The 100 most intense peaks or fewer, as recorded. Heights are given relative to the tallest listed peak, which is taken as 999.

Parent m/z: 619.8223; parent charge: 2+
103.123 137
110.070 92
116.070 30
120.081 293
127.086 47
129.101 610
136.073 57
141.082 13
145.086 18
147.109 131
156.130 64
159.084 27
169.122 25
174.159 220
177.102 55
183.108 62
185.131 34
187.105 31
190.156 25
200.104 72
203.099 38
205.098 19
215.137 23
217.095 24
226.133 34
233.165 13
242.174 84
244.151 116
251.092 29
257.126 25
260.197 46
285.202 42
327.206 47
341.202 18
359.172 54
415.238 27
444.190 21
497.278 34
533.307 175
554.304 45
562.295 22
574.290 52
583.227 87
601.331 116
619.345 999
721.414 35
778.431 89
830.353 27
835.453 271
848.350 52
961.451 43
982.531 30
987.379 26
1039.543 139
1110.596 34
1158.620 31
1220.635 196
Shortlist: {"QAGFGGSSSSILK": "confident"}
Chemical formula: C53H87N15O19
Calculated monoisotopic mass: 1237.6303 Da
Share of listed intensity explained: 22%
Bond coverage: 7 of 12
Fragment assignments: 120.081 immonium F, 200.104 b2, 257.126 b3, 260.197 y2, 444.190 b5-NH3, 721.414 y7, 778.431 y8, 835.453 y9, 848.350 b10-H2O, 961.451 b11-H2O, 982.531 y10, 1039.543 y11, 1110.596 y12

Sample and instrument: Digestion of the proteins employed trypsin.